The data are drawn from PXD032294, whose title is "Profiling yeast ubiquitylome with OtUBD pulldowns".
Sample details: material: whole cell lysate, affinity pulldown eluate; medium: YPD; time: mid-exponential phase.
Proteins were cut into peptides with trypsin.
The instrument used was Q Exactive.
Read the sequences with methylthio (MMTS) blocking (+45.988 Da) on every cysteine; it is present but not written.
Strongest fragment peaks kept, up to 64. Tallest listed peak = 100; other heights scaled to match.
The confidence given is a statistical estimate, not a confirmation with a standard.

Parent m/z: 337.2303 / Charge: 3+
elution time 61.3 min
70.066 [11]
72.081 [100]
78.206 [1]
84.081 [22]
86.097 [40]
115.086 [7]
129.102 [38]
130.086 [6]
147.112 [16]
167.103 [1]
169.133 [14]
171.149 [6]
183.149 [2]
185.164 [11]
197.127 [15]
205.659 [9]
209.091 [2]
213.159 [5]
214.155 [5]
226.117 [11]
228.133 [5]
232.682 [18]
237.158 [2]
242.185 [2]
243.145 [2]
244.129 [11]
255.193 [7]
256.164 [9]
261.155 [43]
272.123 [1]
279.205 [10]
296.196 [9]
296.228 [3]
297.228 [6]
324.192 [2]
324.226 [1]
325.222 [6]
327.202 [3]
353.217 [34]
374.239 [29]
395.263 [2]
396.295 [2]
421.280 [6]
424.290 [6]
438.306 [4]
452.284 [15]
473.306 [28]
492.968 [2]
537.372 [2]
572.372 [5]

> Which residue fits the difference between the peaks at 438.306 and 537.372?
The interval measures 99.066 and matches valine (V), residue mass 99.068.

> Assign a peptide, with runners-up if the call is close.
1. IKPVVVINK - 0.99

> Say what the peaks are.
imm(V) = 72.081; y2 = 261.155; imm(L/I) = 86.097; y1-H2O = 129.102; y3 = 374.239; y4 = 473.306; imm(K-NH3) = 84.081; y1 = 147.112; int. PV = 197.127; int. PV-CO = 169.133; int. VI-CO = 185.164; imm(P) = 70.066; y2-NH3 = 244.129; int. PVV = 296.196; b4-NH3 = 421.280; int. KPVV = 424.290; int. KPV = 325.222; y1-NH3 = 130.086; int. VI = 213.159; int. IN = 228.133; y5 = 572.372; b4 = 438.306; int. VIN = 327.202; y4(2+) = 237.158; y2-H2O = 243.145; int. PVVV = 395.263; b5 = 537.372; b2 = 242.185

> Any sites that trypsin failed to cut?
No missed sites.

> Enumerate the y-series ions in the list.
y1, y2, y3, y4 and y5.

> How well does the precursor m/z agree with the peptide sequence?
With a calculated m/z of 337.2305, the error comes to -0.5 ppm.

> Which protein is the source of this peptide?
Elongation factor 2 (EFT1, P32324), residues 151 to 159.